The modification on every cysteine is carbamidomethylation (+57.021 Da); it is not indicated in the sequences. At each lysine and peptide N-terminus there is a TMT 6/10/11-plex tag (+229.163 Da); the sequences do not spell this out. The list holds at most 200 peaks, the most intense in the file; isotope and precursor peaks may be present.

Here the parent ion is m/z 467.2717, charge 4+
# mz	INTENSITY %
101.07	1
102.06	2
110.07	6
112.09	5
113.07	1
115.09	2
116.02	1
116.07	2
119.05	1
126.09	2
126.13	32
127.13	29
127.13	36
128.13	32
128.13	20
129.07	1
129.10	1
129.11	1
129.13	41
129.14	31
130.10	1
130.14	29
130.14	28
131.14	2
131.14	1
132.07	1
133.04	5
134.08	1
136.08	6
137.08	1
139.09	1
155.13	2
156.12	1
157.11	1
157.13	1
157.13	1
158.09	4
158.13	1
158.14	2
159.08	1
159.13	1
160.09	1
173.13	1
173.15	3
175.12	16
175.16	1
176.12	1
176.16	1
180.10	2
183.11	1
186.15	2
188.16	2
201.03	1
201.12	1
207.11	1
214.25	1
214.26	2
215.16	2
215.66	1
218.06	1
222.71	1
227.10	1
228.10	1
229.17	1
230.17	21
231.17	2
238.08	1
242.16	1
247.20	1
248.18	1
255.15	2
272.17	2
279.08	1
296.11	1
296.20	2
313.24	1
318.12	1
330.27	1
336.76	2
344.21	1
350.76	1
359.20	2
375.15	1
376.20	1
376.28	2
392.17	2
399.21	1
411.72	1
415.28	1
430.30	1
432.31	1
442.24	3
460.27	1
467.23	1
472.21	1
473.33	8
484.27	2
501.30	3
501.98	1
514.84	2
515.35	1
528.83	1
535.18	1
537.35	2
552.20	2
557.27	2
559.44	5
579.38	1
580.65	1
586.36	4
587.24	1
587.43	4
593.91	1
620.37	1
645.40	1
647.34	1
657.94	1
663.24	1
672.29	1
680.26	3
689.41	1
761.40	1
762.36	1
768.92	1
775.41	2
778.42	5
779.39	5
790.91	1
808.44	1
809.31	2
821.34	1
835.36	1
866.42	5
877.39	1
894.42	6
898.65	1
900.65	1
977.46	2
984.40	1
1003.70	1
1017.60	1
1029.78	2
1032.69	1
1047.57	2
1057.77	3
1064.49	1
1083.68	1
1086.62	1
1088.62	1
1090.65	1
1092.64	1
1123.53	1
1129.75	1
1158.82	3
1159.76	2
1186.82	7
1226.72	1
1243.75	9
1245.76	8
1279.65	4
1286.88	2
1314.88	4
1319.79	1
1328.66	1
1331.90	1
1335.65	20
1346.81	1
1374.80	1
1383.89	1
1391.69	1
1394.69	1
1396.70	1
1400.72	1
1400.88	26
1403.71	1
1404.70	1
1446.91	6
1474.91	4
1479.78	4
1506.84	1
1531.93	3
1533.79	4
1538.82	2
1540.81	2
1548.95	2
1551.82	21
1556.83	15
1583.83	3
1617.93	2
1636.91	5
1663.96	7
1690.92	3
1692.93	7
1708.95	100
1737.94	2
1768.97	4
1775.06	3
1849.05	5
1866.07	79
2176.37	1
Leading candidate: KLKEQCGCR
P(correct): 90%
Mods: only the fixed ones | Precursor error: -0.4 ppm | Order taken from the database: none
Peak assignments:
1866.07,prec
129.13,reporter
127.13,reporter
126.13,reporter
128.13,reporter
129.14,reporter
127.13,reporter
130.14,reporter
130.14,reporter
230.17,intact tag
128.13,reporter
175.12,y1
1186.82,b4
1446.91,a6
133.04,imm C(cam)
559.44,a1
112.09,imm R-NH3
1314.88,b5
158.09,y1-NH3
587.43,b1
1474.91,b6
1279.65,y8
680.26,y5
1057.77,b3
1158.82,a4
1531.93,b7
552.20,y4
1286.88,a5
1029.78,a3
231.17,intact tag 13C
392.17,y3
809.31,y6
131.14,reporter
102.06,imm E
101.07,imm Q
157.11,y1-H2O
375.15,y3-NH3
663.24,y5-NH3
318.12,y2-NH3
535.18,y4-NH3
176.12,y1 13C
350.76,b2++
593.91,b4++
131.14,reporter
657.94,b5++
129.11,imm R

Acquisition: Biological source: Homo sapiens. Experimental condition: strain: iPSC line with NKX2-1 GFP and SFTPC tdTomato reporters; material: iPSC-derived alveolar epithelial type 2 cells; genotype: doxycycline-inducible KRAS G12D in AAVS1; extract: whole proteome; tmt mix: doxycycline vs vehicle. Proteolysis was carried out with trypsin. Measurements were performed with Q Exactive HF-X as the instrument. Note that fragments of known charge are reported as if singly charged.